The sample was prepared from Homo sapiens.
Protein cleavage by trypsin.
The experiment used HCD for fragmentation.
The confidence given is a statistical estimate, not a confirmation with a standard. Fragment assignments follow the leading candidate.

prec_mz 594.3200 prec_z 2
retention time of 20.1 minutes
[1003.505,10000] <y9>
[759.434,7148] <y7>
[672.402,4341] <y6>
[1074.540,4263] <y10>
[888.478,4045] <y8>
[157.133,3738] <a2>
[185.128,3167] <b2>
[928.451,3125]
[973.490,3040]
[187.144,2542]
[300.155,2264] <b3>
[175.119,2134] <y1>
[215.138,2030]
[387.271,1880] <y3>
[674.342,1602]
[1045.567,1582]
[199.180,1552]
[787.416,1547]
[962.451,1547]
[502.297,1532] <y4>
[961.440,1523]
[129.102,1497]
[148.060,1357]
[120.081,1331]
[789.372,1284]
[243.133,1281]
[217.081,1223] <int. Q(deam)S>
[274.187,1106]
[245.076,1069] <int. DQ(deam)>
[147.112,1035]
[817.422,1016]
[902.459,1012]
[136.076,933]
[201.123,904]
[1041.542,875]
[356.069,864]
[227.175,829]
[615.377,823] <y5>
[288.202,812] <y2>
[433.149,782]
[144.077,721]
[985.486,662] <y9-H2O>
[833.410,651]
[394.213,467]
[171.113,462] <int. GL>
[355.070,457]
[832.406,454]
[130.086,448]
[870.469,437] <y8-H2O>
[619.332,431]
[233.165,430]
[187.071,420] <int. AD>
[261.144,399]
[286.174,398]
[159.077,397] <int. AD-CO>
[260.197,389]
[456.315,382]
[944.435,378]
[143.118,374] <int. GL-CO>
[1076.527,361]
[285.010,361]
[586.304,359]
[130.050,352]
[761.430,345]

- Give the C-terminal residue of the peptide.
  It is arginine (R).

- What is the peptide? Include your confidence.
  LADQ(deam)SGLDVIR
How sure: firm

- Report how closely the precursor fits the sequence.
  Computed m/z 594.3170, giving +5.1 ppm error.